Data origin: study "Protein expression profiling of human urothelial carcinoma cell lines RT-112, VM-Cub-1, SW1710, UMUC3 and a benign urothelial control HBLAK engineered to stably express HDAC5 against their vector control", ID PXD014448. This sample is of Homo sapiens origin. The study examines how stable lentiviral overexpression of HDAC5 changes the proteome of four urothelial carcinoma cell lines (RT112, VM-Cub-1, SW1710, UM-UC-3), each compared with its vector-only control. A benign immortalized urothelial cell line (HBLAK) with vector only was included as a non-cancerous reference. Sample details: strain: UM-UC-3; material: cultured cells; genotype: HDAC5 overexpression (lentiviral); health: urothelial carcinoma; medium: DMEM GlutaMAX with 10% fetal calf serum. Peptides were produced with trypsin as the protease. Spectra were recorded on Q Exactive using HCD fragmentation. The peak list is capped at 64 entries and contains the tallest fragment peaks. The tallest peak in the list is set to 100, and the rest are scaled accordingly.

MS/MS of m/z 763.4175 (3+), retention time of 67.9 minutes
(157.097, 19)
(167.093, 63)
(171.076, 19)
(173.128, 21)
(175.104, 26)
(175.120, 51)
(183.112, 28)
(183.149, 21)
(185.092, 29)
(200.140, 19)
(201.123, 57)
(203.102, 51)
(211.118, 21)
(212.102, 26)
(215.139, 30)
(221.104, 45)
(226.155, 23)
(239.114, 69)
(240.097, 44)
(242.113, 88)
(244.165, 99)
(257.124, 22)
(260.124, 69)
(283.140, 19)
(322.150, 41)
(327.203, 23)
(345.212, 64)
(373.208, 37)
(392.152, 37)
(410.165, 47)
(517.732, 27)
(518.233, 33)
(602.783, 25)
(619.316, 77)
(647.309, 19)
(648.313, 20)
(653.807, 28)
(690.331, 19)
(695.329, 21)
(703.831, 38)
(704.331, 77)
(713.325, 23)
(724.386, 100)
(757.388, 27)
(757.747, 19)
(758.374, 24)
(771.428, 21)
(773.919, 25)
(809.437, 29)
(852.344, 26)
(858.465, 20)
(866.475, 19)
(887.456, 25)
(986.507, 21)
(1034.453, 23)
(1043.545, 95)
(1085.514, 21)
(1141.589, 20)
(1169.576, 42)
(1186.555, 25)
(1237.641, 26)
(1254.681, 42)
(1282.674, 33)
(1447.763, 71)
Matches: {"QQSTLIAVPLH[Carbamidomethyl]GQSPLVTGER": "75%"}
Neutral mass: 2287.231 Da
Assignments:
175.120: y1
771.428: y7
858.465: y8
1043.545: y10
619.316: y11^2+
1447.763: y13
724.386: y13^2+
773.919: y14^2+
809.437: y15^2+
257.124: b2
239.114: b2-H2O
240.097: b2-NH3
757.747: prec-NH3^3+